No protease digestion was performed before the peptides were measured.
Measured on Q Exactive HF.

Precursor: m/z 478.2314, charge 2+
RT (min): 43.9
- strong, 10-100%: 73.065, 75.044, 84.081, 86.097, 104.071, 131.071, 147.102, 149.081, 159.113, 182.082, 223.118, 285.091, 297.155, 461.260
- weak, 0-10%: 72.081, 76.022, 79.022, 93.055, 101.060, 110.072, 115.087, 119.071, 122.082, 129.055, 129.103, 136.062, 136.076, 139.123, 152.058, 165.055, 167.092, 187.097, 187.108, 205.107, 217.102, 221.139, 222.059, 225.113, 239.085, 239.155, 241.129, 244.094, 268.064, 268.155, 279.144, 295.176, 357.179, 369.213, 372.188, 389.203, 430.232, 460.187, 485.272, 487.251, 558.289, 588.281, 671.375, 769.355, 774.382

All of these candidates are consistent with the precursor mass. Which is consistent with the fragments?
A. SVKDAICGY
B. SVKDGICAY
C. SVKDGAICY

Choice C, SVKDGAICY. Tally of matched b and y ions: 5 for A, 6 for B and 9 for C.

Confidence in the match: secure
Interpreted peaks: y1 at 182.082; y2 at 285.091; y7 at 769.355; b2 at 187.108; b4 at 430.232; b5 at 487.251; b6 at 558.289; b7 at 671.375; b8 at 774.382; a2 at 159.113; imm. V at 72.081; imm. K-NH3 at 84.081; imm. L/I at 86.097; imm. Y at 136.076